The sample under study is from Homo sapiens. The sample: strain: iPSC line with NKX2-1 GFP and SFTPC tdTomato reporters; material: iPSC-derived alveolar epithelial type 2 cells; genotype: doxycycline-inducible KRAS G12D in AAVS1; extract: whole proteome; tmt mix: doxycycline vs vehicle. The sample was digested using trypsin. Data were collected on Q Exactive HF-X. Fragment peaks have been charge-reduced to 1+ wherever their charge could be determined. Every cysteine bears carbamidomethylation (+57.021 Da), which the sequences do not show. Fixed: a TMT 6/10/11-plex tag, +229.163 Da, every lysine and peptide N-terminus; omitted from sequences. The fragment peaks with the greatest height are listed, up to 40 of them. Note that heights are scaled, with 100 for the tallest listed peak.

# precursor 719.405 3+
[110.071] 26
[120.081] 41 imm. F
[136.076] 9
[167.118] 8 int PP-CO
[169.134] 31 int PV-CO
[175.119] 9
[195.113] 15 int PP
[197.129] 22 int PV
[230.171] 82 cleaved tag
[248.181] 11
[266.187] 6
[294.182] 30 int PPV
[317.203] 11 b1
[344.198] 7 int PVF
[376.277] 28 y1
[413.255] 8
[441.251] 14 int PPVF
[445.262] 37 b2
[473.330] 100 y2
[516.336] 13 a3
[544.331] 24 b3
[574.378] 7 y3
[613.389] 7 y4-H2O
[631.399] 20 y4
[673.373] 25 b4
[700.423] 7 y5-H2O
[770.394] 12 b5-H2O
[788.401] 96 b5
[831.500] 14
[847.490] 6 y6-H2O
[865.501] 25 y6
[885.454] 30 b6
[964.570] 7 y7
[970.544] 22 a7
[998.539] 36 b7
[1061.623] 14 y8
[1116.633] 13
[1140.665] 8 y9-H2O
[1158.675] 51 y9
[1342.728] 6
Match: SQVEDPLPPVFSGTPK
Assignment confidence: confident, 99%
Modified residues: only the fixed ones
From protein: Mitogen-activated protein kinase 7 (MAPK7, Q13164)
Residues: 720-735
Taxon: Homo sapiens
Order not shown by the fragments: F11-S12